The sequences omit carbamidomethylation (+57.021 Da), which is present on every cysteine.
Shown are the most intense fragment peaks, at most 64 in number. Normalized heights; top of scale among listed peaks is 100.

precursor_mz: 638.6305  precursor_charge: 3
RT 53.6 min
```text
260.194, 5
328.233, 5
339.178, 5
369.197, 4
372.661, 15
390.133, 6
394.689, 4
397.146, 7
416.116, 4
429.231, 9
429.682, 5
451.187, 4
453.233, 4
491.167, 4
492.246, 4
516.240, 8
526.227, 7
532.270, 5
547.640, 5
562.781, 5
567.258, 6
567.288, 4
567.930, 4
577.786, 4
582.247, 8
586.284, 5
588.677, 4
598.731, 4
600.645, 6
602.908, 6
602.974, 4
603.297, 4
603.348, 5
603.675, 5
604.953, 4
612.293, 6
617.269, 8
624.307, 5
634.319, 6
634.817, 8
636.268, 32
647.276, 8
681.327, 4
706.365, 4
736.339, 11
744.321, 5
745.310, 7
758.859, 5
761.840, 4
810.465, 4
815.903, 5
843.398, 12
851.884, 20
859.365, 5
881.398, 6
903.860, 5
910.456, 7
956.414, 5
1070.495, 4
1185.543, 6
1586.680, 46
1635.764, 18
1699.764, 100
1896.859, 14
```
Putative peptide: TIIDSLHEFNPMM(+15.99)GHR
Confidence: moderate, 75%
Close rivals: TIIDSLHEFNPM(+15.99)MGHR (very weak, 20%)
Assignments (best match): y3 369.197; y4 516.240; y5 647.276; y6 744.321; y6^2+ 372.661; y7^2+ 429.682; y10^2+ 636.268; y12^2+ 736.339; y13 1586.680; y14 1699.764; y14^3+ 567.258; y15^3+ 604.953; b11^2+ 634.319; y14-64 1635.764; int. IIDS 429.231; b11^2+ iso1 634.817

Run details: Protein digestion was performed with trypsin.